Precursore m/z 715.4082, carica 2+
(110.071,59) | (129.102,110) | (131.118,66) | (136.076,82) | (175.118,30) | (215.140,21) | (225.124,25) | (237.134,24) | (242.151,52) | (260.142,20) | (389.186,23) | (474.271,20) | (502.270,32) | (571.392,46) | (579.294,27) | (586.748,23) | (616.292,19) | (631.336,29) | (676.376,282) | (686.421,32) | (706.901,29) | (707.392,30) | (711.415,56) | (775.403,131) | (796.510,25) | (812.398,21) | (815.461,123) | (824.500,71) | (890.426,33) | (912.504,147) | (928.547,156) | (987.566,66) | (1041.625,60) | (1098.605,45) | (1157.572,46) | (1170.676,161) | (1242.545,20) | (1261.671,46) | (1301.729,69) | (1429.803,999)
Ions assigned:
  175.118 y1 +R
  571.392 y5
  686.421 y6 +D
  815.461 y7 +E
  928.547 y8 +L
  1041.625 y9 +L
  1170.676 y10 +E
  1301.729 y11 +M
  260.142 b2 +KM
  389.186 b3 +E
  502.270 b4 +L
  474.271 a4
  706.901 p-NH3^2+
  1429.803 p
Ranking: {"KMELLEDALVLR": "99%"}
PTMs: none | Bonds covered: 8 of 11 | Measured neutral mass: 1428.802 Da | Order taken from the database: A8-L11

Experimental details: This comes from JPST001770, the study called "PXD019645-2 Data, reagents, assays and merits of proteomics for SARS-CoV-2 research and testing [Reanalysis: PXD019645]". enzyme=trypsin. The measurements were made on Orbitrap Fusion Lumos.